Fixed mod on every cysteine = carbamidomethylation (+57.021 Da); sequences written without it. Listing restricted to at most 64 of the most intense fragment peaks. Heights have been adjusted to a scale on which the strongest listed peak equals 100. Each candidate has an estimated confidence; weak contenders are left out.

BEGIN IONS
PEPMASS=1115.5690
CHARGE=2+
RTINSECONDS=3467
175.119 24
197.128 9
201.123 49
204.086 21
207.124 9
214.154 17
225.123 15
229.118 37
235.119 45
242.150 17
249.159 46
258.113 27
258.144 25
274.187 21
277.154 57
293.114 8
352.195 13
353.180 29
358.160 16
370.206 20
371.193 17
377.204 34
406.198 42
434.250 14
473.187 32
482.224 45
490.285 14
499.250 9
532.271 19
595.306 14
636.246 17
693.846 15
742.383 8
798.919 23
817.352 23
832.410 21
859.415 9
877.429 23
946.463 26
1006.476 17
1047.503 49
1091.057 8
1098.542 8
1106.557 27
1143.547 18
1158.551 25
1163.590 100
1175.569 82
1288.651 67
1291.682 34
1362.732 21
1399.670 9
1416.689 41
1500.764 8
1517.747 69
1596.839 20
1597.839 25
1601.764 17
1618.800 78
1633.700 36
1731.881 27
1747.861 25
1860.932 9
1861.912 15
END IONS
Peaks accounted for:
m/z 175.12: y1
m/z 214.15: a2
m/z 225.12: b2-NH3
m/z 242.15: b2
m/z 274.19: y2
m/z 352.20: b3-H2O
m/z 353.18: b3-NH3
m/z 370.21: b3
m/z 371.19: internal-LQE
m/z 482.22: b4-NH3
m/z 499.25: b4
m/z 532.27: y4
m/z 595.31: b5-NH3
m/z 832.41: y7
m/z 946.46: y8
m/z 1047.50: y9
m/z 1106.56: prec-H2O++
m/z 1158.55: y10-NH3
m/z 1175.57: y10
m/z 1288.65: y11
m/z 1399.67: y12-NH3
m/z 1416.69: y12
m/z 1517.75: y13
m/z 1601.76: y14-NH3
m/z 1618.80: y14
m/z 1731.88: y15
m/z 1860.93: y16
Best hit: QLQELTTQIQTNSNVEEVR
Reliability: 0.99
Mods: none
Calculated monoisotopic mass: 2229.1237 Da
Mass error: -0.1 ppm
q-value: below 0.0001
From protein: K Homology domain-containing protein (DPMN_129122, A0A9D4H8G3)
Location: 637-655
Organism: Dreissena polymorpha
Likely also present: DLEDYKIEHGTIIGYPHAKPYEGNLLTEK, charge 3, m/z 1115.24; its peaks: b2 229.12, b3 358.16, y3 377.20, b4 473.19, y4 490.29, b5 636.25, b7 877.43, b8 1006.48, y10 1163.59, y11 1291.68, y12 1362.73, y14 1596.84

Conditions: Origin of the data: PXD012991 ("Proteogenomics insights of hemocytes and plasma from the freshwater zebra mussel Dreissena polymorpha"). The origin of the sample is Dreissena polymorpha. The protein sample was treated with trypsin for digestion. MS used: Q Exactive.